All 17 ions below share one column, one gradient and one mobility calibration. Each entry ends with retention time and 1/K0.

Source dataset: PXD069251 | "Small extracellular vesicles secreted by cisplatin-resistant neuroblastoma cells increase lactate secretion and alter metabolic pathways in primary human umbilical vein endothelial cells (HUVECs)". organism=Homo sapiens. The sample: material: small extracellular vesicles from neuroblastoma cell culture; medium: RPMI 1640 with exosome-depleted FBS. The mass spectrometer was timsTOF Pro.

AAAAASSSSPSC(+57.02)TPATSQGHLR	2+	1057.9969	11.8	1.165
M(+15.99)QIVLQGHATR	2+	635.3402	12.3	0.939
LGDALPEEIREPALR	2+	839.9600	32.0	1.083
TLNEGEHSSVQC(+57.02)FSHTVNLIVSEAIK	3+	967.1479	45.9	1.046
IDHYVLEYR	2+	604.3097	21.8	0.938
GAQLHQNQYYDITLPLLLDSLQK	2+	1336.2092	53.5	1.369
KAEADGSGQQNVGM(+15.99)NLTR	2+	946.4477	11.4	1.072
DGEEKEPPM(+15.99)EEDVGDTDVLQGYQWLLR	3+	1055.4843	50.1	1.019
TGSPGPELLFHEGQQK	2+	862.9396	26.9	1.070
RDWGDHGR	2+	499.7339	8.8	0.798
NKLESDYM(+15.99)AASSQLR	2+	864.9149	21.2	1.058
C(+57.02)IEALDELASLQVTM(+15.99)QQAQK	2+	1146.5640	44.7	1.343
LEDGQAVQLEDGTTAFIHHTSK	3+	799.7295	30.1	0.966
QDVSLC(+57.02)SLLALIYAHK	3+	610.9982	56.9	0.893
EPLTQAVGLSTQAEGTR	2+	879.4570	29.5	1.090
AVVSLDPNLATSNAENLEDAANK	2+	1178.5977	38.4	1.236
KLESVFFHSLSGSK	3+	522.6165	27.3	0.810